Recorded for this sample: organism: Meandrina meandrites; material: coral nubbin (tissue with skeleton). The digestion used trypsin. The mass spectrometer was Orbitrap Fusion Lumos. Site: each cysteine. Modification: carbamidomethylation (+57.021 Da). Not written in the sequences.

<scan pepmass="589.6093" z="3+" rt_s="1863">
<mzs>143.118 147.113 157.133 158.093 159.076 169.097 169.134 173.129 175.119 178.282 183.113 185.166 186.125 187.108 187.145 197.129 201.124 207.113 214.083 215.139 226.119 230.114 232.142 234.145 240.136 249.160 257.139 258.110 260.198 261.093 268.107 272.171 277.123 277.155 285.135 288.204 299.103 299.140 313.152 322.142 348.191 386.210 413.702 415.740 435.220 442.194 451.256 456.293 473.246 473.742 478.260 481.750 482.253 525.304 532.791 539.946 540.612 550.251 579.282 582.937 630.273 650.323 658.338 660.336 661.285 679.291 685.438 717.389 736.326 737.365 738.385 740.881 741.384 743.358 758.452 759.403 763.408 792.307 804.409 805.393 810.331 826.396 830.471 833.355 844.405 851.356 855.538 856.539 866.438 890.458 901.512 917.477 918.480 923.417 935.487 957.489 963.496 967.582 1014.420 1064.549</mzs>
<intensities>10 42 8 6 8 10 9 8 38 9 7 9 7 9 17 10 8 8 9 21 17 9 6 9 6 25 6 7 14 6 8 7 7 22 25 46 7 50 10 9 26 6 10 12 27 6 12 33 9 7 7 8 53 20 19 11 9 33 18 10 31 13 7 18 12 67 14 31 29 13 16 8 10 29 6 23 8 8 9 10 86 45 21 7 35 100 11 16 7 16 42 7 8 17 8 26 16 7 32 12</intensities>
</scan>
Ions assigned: 810.331 y7, 679.291 y6, 826.396 b7-H2O, 147.113 y1, 844.405 b7, 550.251 y5, 630.273 b5, 743.358 b6, 435.220 y4, 348.191 y3, 957.489 b8, 923.417 y8, 661.285 y6-H2O, 413.702 b7-H2O(2+), 234.145 y2, 240.136 b2-NH3
What it could be:
  KQEEDLTLMEDSNSK: secure, 99%
Mods: none
Theoretical neutral mass: 1765.8040 Da
Share of listed intensity explained: 28%
Bond coverage: 10 of 14
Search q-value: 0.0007
Observed mass: 1765.806 Da